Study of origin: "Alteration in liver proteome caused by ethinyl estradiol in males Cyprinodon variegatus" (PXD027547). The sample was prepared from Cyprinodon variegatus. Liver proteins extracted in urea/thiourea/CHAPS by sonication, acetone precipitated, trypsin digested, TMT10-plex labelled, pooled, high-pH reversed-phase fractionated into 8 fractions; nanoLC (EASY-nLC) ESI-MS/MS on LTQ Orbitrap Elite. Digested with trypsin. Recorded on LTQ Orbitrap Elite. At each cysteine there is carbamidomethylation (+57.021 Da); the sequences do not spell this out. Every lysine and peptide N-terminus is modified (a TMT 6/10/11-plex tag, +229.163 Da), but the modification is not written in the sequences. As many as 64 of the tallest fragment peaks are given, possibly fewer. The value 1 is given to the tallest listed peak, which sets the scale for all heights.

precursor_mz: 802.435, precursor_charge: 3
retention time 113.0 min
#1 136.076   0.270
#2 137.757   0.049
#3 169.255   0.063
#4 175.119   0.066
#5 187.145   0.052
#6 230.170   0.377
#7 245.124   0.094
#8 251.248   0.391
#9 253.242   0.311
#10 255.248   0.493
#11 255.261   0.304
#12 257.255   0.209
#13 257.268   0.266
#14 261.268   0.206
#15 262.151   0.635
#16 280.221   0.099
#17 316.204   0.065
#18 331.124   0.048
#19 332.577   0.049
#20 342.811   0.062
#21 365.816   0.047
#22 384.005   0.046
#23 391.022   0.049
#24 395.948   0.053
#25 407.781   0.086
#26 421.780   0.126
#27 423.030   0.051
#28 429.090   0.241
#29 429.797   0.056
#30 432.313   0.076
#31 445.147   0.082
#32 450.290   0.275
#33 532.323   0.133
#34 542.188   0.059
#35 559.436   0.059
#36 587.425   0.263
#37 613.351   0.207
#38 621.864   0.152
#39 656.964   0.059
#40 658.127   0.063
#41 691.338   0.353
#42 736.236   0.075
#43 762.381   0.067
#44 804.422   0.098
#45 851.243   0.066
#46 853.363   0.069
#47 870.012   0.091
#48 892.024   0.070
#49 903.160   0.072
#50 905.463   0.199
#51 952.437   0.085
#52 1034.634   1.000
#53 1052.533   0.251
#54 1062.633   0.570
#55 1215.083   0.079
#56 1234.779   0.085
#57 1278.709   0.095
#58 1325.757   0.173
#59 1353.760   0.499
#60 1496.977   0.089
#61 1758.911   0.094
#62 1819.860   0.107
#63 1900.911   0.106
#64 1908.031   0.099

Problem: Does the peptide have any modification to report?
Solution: Negative.

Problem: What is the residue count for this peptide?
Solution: Residues: 18.

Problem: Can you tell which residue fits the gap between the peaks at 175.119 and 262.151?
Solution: The two peaks differ by 87.032; this matches serine (S), residue mass 87.032.

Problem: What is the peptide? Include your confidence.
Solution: {"KPASGYYQFTIGVTGDSR": "near certain, 99%"}

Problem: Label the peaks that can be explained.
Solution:
175.119 → y1 +R
262.151 → y2 +S
691.338 → y7
804.422 → y8 +I
905.463 → y9 +T
1052.533 → y10 +F
587.425 → b1 +K
421.780 → b4++ +PAS
450.290 → b5++ +G
1062.633 → b6 +Y
613.351 → b7++ +Y
1353.760 → b8 +Q
245.124 → y2-NH3
559.436 → a1
1034.634 → a6
1325.757 → a8
136.076 → Y immonium
230.170 → intact tag

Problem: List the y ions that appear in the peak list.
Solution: y1, y2, y7, y8, y9 and y10.

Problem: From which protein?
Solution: Dolichyl-diphosphooligosaccharide--protein glycosyltransferase subunit 2 (A0A3Q2C847), residues 342 to 359; the same sequence is also encoded elsewhere (other genes: 1).